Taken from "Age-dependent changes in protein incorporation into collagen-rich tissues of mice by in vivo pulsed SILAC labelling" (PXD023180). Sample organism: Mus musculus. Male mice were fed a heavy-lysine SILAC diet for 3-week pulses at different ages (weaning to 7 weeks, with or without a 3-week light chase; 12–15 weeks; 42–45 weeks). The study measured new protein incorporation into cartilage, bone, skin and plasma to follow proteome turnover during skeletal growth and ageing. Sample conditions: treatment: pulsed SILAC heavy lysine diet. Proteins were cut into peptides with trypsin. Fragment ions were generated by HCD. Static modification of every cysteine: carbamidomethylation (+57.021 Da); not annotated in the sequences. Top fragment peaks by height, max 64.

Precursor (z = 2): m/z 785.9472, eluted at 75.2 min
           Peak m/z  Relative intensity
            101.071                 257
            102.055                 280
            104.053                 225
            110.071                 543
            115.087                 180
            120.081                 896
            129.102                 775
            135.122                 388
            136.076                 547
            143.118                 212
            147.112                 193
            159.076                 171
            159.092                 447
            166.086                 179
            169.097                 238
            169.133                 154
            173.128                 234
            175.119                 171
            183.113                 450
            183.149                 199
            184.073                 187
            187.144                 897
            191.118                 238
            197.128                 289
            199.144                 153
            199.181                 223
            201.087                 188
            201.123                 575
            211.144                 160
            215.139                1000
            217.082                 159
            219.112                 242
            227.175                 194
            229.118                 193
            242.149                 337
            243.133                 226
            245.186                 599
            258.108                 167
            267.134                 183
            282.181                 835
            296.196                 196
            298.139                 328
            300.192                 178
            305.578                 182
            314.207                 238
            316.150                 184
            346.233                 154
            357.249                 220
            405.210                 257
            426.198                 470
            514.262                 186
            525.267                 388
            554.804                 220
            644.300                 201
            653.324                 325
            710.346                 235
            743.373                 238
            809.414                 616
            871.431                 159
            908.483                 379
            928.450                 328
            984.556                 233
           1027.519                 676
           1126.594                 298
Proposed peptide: FAPAEQVQGVVVTLL
Chance of being right: 0.99
Modified residues: none | Calculated mass: 1569.8766 Da | Precursor mass error: +2.0 ppm | Explained intensity: 23% | Backbone bonds with an ion: 9 of 14 | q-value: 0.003 | Observed mass: 1569.880 Da | Residues the ladder does not order: F1-A2, P3-Q6
Explained peaks:
245.19,y2 +LL
346.23,y3 +T
219.11,b2 +FA
644.30,b6
743.37,b7 +V
871.43,b8 +Q
928.45,b9 +G
1027.52,b10 +V
1126.59,b11 +V
227.18,y2-H2O
191.12,a2
101.07,imm Q
102.06,imm E
120.08,imm F